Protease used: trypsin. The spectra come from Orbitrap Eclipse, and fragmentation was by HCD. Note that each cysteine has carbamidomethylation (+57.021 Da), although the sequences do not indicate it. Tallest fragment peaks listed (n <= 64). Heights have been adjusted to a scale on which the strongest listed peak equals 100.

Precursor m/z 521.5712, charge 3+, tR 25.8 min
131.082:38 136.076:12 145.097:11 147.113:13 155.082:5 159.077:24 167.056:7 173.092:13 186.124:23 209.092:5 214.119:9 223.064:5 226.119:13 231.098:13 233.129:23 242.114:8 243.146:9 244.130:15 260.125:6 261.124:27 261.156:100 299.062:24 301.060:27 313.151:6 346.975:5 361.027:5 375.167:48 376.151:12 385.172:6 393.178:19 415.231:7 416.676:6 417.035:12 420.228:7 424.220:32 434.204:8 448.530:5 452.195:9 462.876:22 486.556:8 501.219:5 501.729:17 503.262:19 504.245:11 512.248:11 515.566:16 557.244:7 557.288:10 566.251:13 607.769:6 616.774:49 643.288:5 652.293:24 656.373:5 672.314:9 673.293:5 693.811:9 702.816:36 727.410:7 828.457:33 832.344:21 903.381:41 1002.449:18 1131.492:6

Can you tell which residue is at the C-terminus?
Lysine (K).

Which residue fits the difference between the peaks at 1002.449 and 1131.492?
Taking the difference yields 129.043, in agreement with glutamate (E), residue mass 129.043.

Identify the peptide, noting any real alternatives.
SATATEVACDHCLK (confident)

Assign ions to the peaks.
616.774  y10²⁺
903.381  y7
131.082  a2
702.816  y12²⁺
159.077  b2
652.293  y11²⁺
832.344  y6
1002.449  y8
501.729  y8²⁺
515.566  precursor-H2O³⁺
244.130  internal-ATA
566.251  y9²⁺
147.113  y1
226.119  internal-ATA-H2O
557.288  y4
452.195  y7²⁺
672.314  y5
693.811  y12-H2O²⁺
242.114  b3-H2O
420.228  y3
557.244  y9-H2O²⁺
607.769  y10-H2O²⁺
1131.492  y9
260.125  b3
313.151  b4-H2O
416.676  y6²⁺
643.288  y11-H2O²⁺
Probable co-eluting peptide: NVTAIQGPGGK (2+), giving b2 214.119, y3 261.156, y5 415.231, y7 656.373, y8 727.410, y9 828.457